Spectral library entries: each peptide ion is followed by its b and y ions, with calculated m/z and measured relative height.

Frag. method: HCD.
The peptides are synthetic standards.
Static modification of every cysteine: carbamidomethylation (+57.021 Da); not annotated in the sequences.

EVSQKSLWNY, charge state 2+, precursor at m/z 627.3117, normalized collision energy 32
182.081: 100.0 = y1, 229.118: 58.0 = b2, 296.124: 69.0 = y2, 444.209: 11.0 = b4, 772.420: 27.0 = b7, 810.414: 39.0 = y6, 938.473: 13.0 = y7, 958.499: 22.0 = b8
1025.505: 73.0 = y8

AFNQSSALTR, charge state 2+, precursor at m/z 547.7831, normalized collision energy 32
175.119: 9.0 = y1, 219.113: 27.0 = b2, 276.167: 14.0 = y2, 333.156: 10.0 = b3, 381.709: 2.0 = y7++, 389.251: 13.0 = y3, 438.730: 6.0 = y8++, 460.288: 15.0 = y4
461.214: 3.0 = b4, 512.265: 3.0 = y9++, 547.320: 72.0 = y5, 548.246: 2.0 = b5, 634.352: 100.0 = y6, 762.410: 43.0 = y7, 876.453: 75.0 = y8

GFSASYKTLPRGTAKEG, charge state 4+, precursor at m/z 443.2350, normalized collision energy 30
205.082: 2.0 = y2, 205.097: 11.0 = b2, 240.133: 4.0 = y7+++, 333.177: 3.0 = y3, 363.166: 3.0 = b4, 386.559: 2.0 = y11+++, 408.222: 8.0 = y8++, 440.914: 5.0 = y12+++
464.764: 4.0 = y9++, 469.925: 26.0 = y13+++, 493.604: 19.0 = y14+++, 515.288: 19.0 = y10++, 522.619: 100.0 = b15+++, 571.637: 2.0 = y16+++, 579.336: 28.0 = y11++, 660.867: 10.0 = y12++
704.383: 18.0 = y13++, 739.902: 2.0 = y14++, 815.437: 6.0 = y8, 928.521: 2.0 = y9, 1029.569: 5.0 = y10